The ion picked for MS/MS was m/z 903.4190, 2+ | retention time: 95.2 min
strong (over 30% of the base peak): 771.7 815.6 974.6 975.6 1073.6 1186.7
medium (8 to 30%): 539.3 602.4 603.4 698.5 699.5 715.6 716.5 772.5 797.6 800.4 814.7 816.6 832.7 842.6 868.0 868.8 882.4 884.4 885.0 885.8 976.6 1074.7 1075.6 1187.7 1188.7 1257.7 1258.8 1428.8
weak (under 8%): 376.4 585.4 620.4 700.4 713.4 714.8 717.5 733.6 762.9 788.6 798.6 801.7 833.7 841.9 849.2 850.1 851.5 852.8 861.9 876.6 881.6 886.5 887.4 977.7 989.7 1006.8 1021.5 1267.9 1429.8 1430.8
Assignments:
* 376.4 = y4+
* 539.3 = y5+
* 602.4 = b6-H2O+
* 603.4 = b6-NH3+
* 620.4 = b6+
* 699.5 = y6+
* 700.4 = y6+ M+1
* 715.6 = b7-H2O+
* 716.5 = b7-NH3+
* 717.5 = b7-NH3+ M+1
* 733.6 = b7+
* 771.7 = y14++
* 800.4 = y7+
* 815.6 = b8-NH3+
* 816.6 = b8-NH3+ M+1
* 832.7 = b8+
* 833.7 = b8+ M+1
* 974.6 = y8+
* 975.6 = y8+ M+1
* 989.7 = b9-NH3+
* 1006.8 = b9+
* 1073.6 = y9+
* 1074.7 = y9+ M+1
* 1186.7 = y10+
* 1187.7 = y10+ M+1
* 1257.7 = y11+
* 1258.8 = y11+ M+1
* 1428.8 = y13+
* 1429.8 = y13+ M+1
* 1430.8 = b12+
Candidate: TYLGNALVC(pam)TC(cam)YGGSR - 90%
Molecular formula: C76H120N22O25S2; Calculated mass: 1804.8236 Da; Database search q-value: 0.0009; Protein's organism: Homo sapiens; Order taken from the database: T1-Y2, G4-N5, G13-R16

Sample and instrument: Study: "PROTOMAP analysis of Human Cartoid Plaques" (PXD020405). The sample originates from Homo sapiens. Sample conditions: material: carotid atherosclerotic plaque tissue; clinical group: carotid atherosclerosis; method: SDS-PAGE in-gel tryptic digest, label-free LC-MS/MS; fraction: gel band 2. Digestion of the proteins employed trypsin. Fragmentation used: CID. MS2 resolution: low (0.5 m/z tolerance).